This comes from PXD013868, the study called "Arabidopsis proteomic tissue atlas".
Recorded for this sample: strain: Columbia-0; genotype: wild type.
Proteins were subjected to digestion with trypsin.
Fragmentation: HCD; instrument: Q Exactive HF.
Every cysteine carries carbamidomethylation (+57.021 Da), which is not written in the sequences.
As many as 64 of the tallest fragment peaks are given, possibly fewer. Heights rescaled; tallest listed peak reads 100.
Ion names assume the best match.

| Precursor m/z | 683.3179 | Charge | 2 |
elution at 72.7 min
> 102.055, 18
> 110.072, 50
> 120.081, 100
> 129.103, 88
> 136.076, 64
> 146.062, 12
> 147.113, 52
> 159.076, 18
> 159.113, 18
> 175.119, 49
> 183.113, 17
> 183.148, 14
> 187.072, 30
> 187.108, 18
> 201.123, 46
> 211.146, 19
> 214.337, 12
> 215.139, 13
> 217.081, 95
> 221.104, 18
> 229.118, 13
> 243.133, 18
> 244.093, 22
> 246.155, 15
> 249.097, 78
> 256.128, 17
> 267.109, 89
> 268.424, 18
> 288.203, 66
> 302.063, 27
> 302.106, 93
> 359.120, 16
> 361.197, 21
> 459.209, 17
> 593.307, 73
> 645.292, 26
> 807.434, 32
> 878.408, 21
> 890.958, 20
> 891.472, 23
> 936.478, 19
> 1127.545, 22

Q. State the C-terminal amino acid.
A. Arginine, R.

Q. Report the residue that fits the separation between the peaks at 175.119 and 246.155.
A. The step is 71.036; alanine (A) has residue mass 71.037 and matches it.

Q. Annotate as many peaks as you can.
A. 175.119: y1 +R | 246.155: y2 +A | 593.307: y5 +FAE | 807.434: y7 +TI | 936.478: y8 +E | 187.072: b2 +DA | 244.093: b3 +G | 359.120: b4 +D | 159.076: a2 | 102.055: imm(E) | 120.081: imm(F)

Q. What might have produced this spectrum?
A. DAGDAETIFAEAR
Estimated confidence: confident, 99%

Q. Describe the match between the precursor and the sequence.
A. The expected m/z is 683.3177, making the error +0.3 ppm.